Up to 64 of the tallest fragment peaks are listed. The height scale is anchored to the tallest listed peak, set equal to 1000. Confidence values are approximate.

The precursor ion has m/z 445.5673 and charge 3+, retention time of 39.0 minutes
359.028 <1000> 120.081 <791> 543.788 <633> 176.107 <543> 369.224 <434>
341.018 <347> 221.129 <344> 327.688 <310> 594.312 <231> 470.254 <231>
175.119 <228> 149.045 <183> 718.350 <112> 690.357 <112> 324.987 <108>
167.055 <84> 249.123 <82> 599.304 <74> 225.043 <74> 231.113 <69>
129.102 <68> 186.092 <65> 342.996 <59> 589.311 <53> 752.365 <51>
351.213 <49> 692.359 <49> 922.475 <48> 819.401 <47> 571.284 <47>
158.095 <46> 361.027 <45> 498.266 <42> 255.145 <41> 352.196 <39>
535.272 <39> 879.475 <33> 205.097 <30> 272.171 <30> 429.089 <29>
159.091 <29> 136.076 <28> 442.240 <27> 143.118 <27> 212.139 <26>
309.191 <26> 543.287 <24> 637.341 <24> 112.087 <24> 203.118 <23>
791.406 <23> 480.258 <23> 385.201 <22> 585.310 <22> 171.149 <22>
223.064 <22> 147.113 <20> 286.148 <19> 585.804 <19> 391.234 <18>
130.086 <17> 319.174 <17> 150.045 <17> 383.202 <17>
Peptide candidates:
#1 FTFGLDREPPR (confidence 0.99)
Molecular formula: C61H91N17O17
Error: +1.6 ppm
Intensity explained: 53%
Bonds covered: 9 of 10
Peak assignments: y1 at 175.119, y2 at 272.171, y3 at 369.224, y4 at 498.266, y5++ at 327.688, y6++ at 385.201, y8++ at 470.254, y9++ at 543.788, y10++ at 594.312, b2 at 249.123, y2-NH3 at 255.145, y3-H2O at 351.213, y3-NH3 at 352.196, y4-H2O at 480.258, y5-NH3 at 637.341, y5-NH3++ at 319.174, y6-NH3 at 752.365, y8-NH3 at 922.475, y9-NH3++ at 535.272, y10-H2O++ at 585.310, y10-NH3++ at 585.804, b2-H2O at 231.113, a2 at 221.129, int FG at 205.097, int REP at 383.202, int GLDR at 442.240, Imm-R-NH3 at 112.087, Imm-F at 120.081

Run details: Material from Homo sapiens was analysed. Fragmentation by HCD.